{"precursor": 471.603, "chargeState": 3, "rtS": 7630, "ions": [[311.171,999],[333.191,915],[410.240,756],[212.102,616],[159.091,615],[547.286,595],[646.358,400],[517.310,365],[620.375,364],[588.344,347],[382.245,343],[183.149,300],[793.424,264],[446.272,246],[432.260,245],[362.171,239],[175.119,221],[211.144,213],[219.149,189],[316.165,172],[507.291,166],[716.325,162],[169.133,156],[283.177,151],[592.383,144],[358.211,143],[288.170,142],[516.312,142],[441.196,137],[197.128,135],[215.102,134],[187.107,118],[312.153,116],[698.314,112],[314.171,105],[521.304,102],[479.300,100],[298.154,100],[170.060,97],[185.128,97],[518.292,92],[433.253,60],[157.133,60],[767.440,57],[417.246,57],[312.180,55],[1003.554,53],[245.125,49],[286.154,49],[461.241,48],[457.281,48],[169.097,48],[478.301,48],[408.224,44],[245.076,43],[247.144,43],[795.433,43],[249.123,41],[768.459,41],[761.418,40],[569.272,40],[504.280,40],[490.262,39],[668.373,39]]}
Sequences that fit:
1. VPNVPLFVDVWK (confident)
Modified residues: none | Elemental formula: C70H105N15O16 | Calculated mass: 1411.7864 Da | Protein match: TRAP dicarboxylate transporter, DctP subunit, putative (SPO1721, Q5LSP4) | Taxon: Ruegeria pomeroyi
Peak identities: {"333.19": "y2", "432.26": "y3", "547.29": "y4", "646.36": "y5", "793.42": "y6", "1003.55": "y8", "197.13": "b2", "311.17": "b3", "410.24": "b4", "507.29": "b5", "620.38": "b6", "767.44": "b7", "316.17": "y2-NH3", "490.26": "b5-NH3", "169.13": "a2", "283.18": "a3", "382.25": "a4", "479.30": "a5", "592.38": "a6", "183.15": "internal-PL-CO", "187.11": "internal-VD-CO", "211.14": "internal-PL", "212.10": "internal-PN", "215.10": "internal-VD", "219.15": "internal-FV-CO", "247.14": "internal-FV", "286.15": "internal-VW", "314.17": "internal-VDV", "358.21": "internal-PLF", "362.17": "internal-FVD", "408.22": "internal-PNVP", "457.28": "internal-VPLF", "461.24": "internal-FVDV", "521.30": "internal-PNVPL", "668.37": "internal-PNVPLF", "159.09": "immonium W"}

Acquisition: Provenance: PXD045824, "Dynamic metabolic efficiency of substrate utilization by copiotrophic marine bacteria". Species listed for the study: Alteromonas macleodii and Ruegeria pomeroyi DSS-3. Conditions of this sample: strain: DSS-3; material: cells; medium: glucose + acetate. Proteins were proteolysed with trypsin. The data come from Orbitrap Fusion.